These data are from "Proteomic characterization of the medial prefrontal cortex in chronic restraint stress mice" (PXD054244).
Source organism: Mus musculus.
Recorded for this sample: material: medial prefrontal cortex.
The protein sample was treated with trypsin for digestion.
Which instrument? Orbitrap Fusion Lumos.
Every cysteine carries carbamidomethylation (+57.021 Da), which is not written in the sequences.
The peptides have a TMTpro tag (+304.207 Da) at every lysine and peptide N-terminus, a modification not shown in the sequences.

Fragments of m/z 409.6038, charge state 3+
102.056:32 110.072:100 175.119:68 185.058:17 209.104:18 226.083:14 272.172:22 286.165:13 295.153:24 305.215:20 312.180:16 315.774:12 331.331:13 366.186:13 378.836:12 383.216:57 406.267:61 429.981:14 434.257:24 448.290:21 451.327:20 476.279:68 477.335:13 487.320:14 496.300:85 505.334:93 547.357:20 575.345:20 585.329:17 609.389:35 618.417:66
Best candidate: TVLIIAHR
Estimated confidence: 0.90
Not ruled out: TVLLIAHR (0.05)
Leucine and isoleucine cannot be told apart here.
Modifications: only the fixed ones | Precursor neutral mass: 1225.790 Da
Fragment ions for the leading candidate:
110.072 → imm. H
505.334 → b2
496.300 → y4
175.119 → y1
618.417 → b3
406.267 → b1
383.216 → y3
609.389 → y5
295.153 → y2-NH3
305.215 → tag ion
209.104 → int AH
312.180 → y2
487.320 → b2-H2O
366.186 → y3-NH3
477.335 → a2